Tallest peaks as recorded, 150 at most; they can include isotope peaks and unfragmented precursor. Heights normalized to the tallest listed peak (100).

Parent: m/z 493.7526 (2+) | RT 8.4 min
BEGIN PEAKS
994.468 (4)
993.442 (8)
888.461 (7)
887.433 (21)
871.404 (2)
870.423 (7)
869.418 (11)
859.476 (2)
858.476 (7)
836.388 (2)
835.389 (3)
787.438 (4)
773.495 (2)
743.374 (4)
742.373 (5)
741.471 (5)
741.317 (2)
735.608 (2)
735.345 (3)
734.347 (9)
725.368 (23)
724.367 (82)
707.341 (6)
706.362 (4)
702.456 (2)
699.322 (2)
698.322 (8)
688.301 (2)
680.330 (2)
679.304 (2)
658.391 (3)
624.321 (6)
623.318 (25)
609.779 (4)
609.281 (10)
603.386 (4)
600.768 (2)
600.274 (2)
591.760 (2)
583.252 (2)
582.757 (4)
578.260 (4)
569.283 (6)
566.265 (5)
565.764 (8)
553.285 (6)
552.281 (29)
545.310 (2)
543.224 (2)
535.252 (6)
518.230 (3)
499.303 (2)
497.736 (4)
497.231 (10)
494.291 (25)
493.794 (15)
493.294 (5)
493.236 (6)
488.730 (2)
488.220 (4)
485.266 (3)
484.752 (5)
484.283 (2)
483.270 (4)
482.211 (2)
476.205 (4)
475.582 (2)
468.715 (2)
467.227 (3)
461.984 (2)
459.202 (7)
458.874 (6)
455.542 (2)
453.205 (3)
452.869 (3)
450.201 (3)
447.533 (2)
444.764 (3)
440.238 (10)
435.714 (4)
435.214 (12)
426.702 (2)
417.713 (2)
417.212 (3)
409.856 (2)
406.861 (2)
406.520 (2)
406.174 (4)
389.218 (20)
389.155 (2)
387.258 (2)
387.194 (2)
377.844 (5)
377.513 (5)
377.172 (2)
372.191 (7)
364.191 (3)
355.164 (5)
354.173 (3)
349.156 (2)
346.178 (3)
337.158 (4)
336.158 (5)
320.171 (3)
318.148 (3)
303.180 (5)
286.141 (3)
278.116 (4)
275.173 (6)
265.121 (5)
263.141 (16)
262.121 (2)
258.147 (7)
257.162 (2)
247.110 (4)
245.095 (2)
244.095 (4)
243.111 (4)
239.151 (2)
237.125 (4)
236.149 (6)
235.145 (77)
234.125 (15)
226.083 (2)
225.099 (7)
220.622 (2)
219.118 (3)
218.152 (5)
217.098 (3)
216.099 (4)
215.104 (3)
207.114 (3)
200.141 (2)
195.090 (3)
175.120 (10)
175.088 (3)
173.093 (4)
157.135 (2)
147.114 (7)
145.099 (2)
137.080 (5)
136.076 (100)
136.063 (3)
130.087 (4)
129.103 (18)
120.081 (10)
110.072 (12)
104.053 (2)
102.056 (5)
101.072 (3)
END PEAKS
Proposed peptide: VYTAYNQK
Confidence: 99%
Runners-up: none close
Molecular formula: C45H67N11O14; Cleavages seen: 7 of 7; Protein match: Exonuclease SbcCD, C subunit (DEACI_0471, A0A8S0X548); Organism: Acididesulfobacillus acetoxydans; Precursor neutral mass: 985.491 Da; Residues the ladder does not order: none
Interpreted peaks: 101.072 = imm. Q, 129.103 = y1-H2O, 130.087 = y1-NH3, 136.076 = imm. Y, 137.080 = imm. Y isotope, 145.099 = int TA-CO, 147.114 = y1, 173.093 = int TA, 235.145 = a2, 236.149 = a2 isotope, 237.125 = int YT-CO, 243.111 = int NQ, 247.110 = int YT-H2O, 257.162 = y2-H2O, 258.147 = y2-NH3, 263.141 = b2, 265.121 = int YT, 275.173 = y2, 278.116 = int YN, 318.148 = int YTA-H2O, 336.158 = int YTA, 346.178 = b3-H2O, 354.173 = y6-NH3 2+, 364.191 = b3, 372.191 = y3-NH3, 389.218 = y3, 406.174 = int YNQ, 417.212 = b4-H2O, 435.214 = y7-H2O 2+, 435.714 = y7-H2O 2+ isotope, 450.201 = int TAYN, 484.752 = prec-H2O 2+, 535.252 = y4-NH3, 552.281 = y4, 553.285 = y4 isotope, 623.318 = y5, 624.321 = y5 isotope, 706.362 = y6-H2O, 707.341 = y6-NH3, 724.367 = y6, 725.368 = y6 isotope, 869.418 = y7-H2O, 870.423 = y7-H2O isotope, 887.433 = y7

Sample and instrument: The material is from Acididesulfobacillus acetoxydans. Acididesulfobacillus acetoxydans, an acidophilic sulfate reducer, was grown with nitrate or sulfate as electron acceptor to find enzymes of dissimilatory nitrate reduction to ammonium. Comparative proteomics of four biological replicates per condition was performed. The sample: strain: DSM 29876; material: cells; medium: anoxic basal medium with glycerol and yeast extract; time: mid-exponential phase; treatment: sulfate as electron acceptor (20 mM sulfate). For digestion, trypsin was used. Acquisition: HCD on Orbitrap Exploris 480.